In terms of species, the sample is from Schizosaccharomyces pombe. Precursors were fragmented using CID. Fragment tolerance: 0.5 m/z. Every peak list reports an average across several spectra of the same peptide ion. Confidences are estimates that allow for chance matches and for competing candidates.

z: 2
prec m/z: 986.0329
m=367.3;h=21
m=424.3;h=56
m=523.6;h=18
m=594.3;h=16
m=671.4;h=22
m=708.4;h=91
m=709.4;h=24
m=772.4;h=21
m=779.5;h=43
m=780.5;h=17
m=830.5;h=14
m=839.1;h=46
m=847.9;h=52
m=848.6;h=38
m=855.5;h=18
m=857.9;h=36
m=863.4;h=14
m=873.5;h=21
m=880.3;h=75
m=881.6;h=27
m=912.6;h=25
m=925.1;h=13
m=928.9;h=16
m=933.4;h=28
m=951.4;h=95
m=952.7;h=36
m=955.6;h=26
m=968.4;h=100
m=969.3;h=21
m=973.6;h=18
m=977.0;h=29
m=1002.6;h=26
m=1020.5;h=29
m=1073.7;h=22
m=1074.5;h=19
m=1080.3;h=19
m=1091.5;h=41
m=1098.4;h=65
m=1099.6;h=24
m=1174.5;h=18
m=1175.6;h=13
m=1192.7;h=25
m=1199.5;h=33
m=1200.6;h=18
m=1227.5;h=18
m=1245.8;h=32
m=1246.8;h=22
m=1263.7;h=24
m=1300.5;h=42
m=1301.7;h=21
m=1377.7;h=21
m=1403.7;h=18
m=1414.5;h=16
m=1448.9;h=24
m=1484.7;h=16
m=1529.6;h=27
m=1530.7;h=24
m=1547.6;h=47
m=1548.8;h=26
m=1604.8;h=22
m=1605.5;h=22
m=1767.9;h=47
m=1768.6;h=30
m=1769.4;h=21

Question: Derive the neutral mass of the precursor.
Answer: Applying (m/z − 1.00728) × 2 yields 1970.051 Da.

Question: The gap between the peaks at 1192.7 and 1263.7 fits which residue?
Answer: The separation is 71.0, consistent with alanine (A) at residue mass 71.0.

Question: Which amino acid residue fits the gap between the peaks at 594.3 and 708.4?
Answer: Gap 114.1: asparagine (N), residue mass 114.0.

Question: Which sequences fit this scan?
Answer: LYPIALTTFATANAVGYGK
Confidence: 0.99

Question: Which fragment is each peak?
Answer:
ion	m/z
y3	367.3
y4	424.3
y6	594.3
y7	708.4
y8	779.5
y9	880.3
y10	951.4
y11	1098.4
y12	1199.5
y13	1300.5
y15	1484.7
y17^2	847.9
b6	671.4
b7	772.4
b8	873.5
b9	1020.5
b10	1091.5
b11	1192.7
b12	1263.7
b13	1377.7
b14	1448.9
b15	1547.6
b16	1604.8
b17	1767.9
y9-NH3	863.4
y10-H2O	933.4
b8-H2O	855.5
b9-H2O	1002.6
b11-H2O	1174.5
b15-H2O	1529.6
p-H2O^2	977.0
y7+i	709.4
y8+i	780.5
y11+i	1099.6
b11-H2O+i	1175.6
y12+i	1200.6
y13+i	1301.7

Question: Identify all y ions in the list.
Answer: y3, y4, y6, y7, y8, y9, y10, y11, y12, y13, y15 and y17.